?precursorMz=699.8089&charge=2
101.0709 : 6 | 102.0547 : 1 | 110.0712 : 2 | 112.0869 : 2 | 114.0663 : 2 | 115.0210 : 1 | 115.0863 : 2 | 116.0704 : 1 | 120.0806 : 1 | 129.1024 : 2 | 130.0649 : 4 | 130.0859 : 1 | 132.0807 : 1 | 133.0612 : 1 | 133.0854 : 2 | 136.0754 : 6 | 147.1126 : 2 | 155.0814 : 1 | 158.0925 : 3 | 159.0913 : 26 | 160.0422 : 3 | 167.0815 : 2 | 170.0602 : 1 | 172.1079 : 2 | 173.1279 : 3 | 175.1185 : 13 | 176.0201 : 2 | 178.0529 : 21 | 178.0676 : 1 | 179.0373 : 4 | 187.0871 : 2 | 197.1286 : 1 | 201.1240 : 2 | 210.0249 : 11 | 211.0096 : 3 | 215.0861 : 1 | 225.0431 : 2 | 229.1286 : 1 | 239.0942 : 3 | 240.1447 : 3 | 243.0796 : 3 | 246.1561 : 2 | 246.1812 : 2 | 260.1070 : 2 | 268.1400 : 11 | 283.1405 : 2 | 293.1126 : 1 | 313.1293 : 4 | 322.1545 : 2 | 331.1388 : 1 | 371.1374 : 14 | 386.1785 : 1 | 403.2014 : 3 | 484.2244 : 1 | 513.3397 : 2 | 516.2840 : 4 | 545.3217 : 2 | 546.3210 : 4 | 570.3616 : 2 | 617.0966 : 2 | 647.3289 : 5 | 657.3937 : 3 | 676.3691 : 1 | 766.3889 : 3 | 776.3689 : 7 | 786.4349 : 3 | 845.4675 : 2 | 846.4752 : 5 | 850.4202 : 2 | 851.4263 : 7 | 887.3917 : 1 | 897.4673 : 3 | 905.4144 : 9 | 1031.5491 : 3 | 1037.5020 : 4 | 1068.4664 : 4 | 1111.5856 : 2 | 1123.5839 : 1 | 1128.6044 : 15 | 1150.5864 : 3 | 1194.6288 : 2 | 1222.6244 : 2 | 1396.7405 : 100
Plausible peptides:
1. GSWYEEMINNR (0.99)
Molecular formula: C60H87N17O20S | Theoretical neutral mass: 1397.6034 Da | Error: -0.1 ppm | Bonds covered: 7 of 10 | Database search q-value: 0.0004
Identified fragments:
- immonium E, 102.05
- immonium R-NH3, 112.09
- immonium Y, 136.08
- y(1)-NH3, 158.09
- immonium W, 159.09
- y(1), 175.12
- b(3)-H2O, 313.13
- b(3), 331.14
- y(3)-NH3, 386.18
- y(3), 403.20
- y(4), 516.28
- y(5), 647.33
- y(6), 776.37
- y(7)-H2O, 887.39
- y(7), 905.41
- y(8), 1068.47

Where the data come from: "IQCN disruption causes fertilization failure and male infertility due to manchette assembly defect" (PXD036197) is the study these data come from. Sample source (organism): Mus musculus. Recorded for this sample: strain: C57BL/6J; material: testis; time: 8 weeks of age; extract: calmodulin immunoprecipitation eluate. For digestion, trypsin was used. The instrument in this experiment was Q Exactive HF. The software merged each recognised isotope cluster into one peak at charge 1.